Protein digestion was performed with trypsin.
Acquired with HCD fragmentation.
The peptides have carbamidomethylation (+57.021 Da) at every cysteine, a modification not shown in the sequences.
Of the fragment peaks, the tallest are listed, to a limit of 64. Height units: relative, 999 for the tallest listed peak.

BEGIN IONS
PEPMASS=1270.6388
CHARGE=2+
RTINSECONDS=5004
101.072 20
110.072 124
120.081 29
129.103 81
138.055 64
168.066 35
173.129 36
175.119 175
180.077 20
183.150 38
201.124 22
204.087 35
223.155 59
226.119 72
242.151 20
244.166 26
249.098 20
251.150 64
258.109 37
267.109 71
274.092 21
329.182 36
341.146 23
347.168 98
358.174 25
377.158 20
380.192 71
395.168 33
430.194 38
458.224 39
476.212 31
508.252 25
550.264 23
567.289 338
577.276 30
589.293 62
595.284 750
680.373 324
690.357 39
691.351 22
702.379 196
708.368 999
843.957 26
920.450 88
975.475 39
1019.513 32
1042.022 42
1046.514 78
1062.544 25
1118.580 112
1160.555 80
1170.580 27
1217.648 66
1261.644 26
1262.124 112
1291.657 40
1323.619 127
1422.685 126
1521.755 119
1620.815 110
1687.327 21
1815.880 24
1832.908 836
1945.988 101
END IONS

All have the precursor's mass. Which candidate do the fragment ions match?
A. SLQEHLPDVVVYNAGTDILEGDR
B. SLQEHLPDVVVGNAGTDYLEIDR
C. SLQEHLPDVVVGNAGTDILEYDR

A: SLQEHLPDVVVYNAGTDILEGDR. Matched b and y ion counts: 25 for A, 18 for B and 18 for C.

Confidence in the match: 99%
Fragment ions: b6+ = 708.37; y17+ = 1832.91; b5+ = 595.28; a5+ = 567.29; a6+ = 680.37; y6+ = 702.38; y1+ = 175.12; y12+ = 1323.62; y13+ = 1422.69; imm(H) = 110.07; y14+ = 1521.76; b10+ = 1118.58; precursor-NH3++ = 1262.12; y15+ = 1620.82; y18+ = 1945.99; y3+ = 347.17; b8+ = 920.45; y11+ = 1160.56; y10+ = 1046.51; EHL internal = 380.19; EH internal = 267.11; b11+ = 1217.65; HL internal = 251.15; y5+ = 589.29; HL-CO internal = 223.16; y19++ = 1042.02; b4+ = 458.22; b6-H2O+ = 690.36; y9+ = 975.48; QE internal = 258.11; b3+ = 329.18; a2+ = 173.13; QEH internal = 395.17; b9+ = 1019.51; y4+ = 476.21; b5-H2O+ = 577.28; y21++ = 1170.58; LQEH internal = 508.25; y17-NH3+ = 1815.88; b2+ = 201.12; LQ internal = 242.15; EH-H2O internal = 249.10; QEH-H2O internal = 377.16; imm(Q) = 101.07